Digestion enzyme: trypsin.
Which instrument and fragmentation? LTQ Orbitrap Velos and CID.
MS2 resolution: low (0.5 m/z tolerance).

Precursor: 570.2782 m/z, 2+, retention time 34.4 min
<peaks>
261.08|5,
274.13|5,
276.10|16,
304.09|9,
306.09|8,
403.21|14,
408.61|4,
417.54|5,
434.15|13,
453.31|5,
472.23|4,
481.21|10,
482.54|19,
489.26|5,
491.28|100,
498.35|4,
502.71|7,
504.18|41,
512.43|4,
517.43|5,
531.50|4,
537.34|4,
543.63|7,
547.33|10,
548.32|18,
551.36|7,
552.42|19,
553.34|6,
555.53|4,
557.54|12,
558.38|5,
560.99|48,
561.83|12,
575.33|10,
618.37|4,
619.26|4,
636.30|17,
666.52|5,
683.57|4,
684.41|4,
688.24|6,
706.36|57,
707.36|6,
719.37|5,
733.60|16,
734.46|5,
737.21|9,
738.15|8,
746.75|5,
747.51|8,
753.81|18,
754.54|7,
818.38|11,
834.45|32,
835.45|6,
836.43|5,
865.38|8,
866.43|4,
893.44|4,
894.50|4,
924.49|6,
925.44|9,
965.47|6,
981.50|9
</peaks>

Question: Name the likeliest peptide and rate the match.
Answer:
  SAFQMATVER 99%

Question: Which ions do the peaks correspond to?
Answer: 304.09 is y2; 306.09 is b3; 403.21 is y3; 434.15 is b4; 491.28 is y8++; 504.18 is y4; 560.99 is prec-H2O++; 575.33 is y5; 636.30 is b6; 688.24 is y6-H2O; 706.36 is y6; 707.36 is y6 iso1; 719.37 is b7-H2O; 737.21 is b7; 818.38 is b8-H2O; 834.45 is y7; 835.45 is y7 iso1; 836.43 is b8; 965.47 is b9; 981.50 is y8